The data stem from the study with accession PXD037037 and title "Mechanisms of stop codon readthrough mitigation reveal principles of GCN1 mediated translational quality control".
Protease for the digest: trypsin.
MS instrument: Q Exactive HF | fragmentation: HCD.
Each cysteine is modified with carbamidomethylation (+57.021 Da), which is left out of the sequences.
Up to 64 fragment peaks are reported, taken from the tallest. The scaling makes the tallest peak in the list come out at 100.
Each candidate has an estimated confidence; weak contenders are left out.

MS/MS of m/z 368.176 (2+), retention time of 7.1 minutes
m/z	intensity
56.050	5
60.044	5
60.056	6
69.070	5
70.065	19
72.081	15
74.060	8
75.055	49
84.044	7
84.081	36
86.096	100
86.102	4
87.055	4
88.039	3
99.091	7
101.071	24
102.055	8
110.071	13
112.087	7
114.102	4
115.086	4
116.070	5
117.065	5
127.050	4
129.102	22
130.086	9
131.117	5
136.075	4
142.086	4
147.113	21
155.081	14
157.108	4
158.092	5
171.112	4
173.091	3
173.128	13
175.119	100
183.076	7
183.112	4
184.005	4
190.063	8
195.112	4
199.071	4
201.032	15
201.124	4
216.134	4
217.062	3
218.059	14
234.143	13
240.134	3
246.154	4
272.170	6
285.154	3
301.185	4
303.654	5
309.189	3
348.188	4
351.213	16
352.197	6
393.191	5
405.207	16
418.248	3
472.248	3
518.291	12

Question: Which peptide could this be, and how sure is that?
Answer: GCLGNSK (98%)

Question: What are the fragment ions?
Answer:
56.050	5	?
60.044	5	imm S
60.056	6	?
69.070	5	?
70.065	19	?
72.081	15	?
74.060	8	?
75.055	49	?
84.044	7	?
84.081	36	imm K-NH3
86.096	100	imm L/I
86.102	4	?
87.055	4	imm N
88.039	3	?
99.091	7	?
101.071	24	?
102.055	8	?
110.071	13	?
112.087	7	?
114.102	4	?
115.086	4	?
116.070	5	?
117.065	5	?
127.050	4	?
129.102	22	y1-H2O
130.086	9	y1-NH3
131.117	5	?
136.075	4	?
142.086	4	?
147.113	21	y1
155.081	14	?
157.108	4	?
158.092	5	?
171.112	4	?
173.091	3	?
173.128	13	?
175.119	100	?
183.076	7	?
183.112	4	?
184.005	4	?
190.063	8	a2
195.112	4	?
199.071	4	?
201.032	15	?
201.124	4	?
216.134	4	y2-H2O
217.062	3	?
218.059	14	b2
234.143	13	y2
240.134	3	?
246.154	4	?
272.170	6	?
285.154	3	LGN internal
301.185	4	?
303.654	5	?
309.189	3	?
348.188	4	y3
351.213	16	?
352.197	6	?
393.191	5	?
405.207	16	y4
418.248	3	?
472.248	3	?
518.291	12	y5

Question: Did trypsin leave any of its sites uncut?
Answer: None present.

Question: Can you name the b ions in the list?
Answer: b2.

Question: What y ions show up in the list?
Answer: y1, y2, y3, y4 and y5.

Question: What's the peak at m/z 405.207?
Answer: At m/z 405.207 the ion is y4, which denotes the last 4 residues (GNSK), charge 1+.